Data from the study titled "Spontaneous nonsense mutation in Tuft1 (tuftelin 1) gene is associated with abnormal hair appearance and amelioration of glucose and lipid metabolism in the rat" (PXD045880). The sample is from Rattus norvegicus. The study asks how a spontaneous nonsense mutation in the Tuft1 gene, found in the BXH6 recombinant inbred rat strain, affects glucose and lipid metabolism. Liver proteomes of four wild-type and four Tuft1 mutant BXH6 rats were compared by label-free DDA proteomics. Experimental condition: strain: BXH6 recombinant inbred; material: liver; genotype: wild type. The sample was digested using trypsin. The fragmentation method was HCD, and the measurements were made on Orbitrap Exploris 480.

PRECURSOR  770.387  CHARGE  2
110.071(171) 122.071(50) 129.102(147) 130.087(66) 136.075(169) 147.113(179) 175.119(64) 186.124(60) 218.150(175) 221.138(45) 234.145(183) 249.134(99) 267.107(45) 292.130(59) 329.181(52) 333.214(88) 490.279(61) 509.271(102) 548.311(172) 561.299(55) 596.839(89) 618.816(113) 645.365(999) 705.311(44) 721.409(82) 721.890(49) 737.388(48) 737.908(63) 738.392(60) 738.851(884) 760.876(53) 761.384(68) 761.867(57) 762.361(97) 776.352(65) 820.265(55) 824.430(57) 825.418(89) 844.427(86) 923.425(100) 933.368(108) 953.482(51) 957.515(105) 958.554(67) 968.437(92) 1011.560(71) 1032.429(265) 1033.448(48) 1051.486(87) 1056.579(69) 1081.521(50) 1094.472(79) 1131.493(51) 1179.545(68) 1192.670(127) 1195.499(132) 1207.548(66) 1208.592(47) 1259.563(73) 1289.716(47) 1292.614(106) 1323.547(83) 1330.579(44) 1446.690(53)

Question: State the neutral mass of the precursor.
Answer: 1538.759 Da, calculated as (m/z − 1.00728) × 2.

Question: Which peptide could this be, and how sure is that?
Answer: C(+45.99)TPPHVENAVIVSK
Reliability: near certain, 99%
Other contenders: n/a

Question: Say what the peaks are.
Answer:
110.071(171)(imm. H) 122.071(50)(?) 129.102(147)(y1-H2O) 130.087(66)(y1-NH3) 136.075(169)(?) 147.113(179)(y1) 175.119(64)(?) 186.124(60)(?) 218.150(175)(?) 221.138(45)(?) 234.145(183)(y2) 249.134(99)(?) 267.107(45)(?) 292.130(59)(?) 329.181(52)(?) 333.214(88)(y3) 490.279(61)(?) 509.271(102)(?) 548.311(172)(y10²⁺) 561.299(55)(?) 596.839(89)(y11²⁺) 618.816(113)(?) 645.365(999)(y12²⁺) 705.311(44)(?) 721.409(82)(?) 721.890(49)(?) 737.388(48)(?) 737.908(63)(?) 738.392(60)(?) 738.851(884)(?) 760.876(53)(?) 761.384(68)(prec-H2O²⁺) 761.867(57)(prec-NH3²⁺) 762.361(97)(?) 776.352(65)(?) 820.265(55)(?) 824.430(57)(?) 825.418(89)(?) 844.427(86)(?) 923.425(100)(?) 933.368(108)(?) 953.482(51)(?) 957.515(105)(?) 958.554(67)(y9) 968.437(92)(?) 1011.560(71)(?) 1032.429(265)(?) 1033.448(48)(?) 1051.486(87)(?) 1056.579(69)(?) 1081.521(50)(?) 1094.472(79)(b10) 1131.493(51)(?) 1179.545(68)(?) 1192.670(127)(y11) 1195.499(132)(?) 1207.548(66)(b11) 1208.592(47)(?) 1259.563(73)(?) 1289.716(47)(y12) 1292.614(106)(?) 1323.547(83)(?) 1330.579(44)(?) 1446.690(53)(?)

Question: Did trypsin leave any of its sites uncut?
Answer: No site was missed.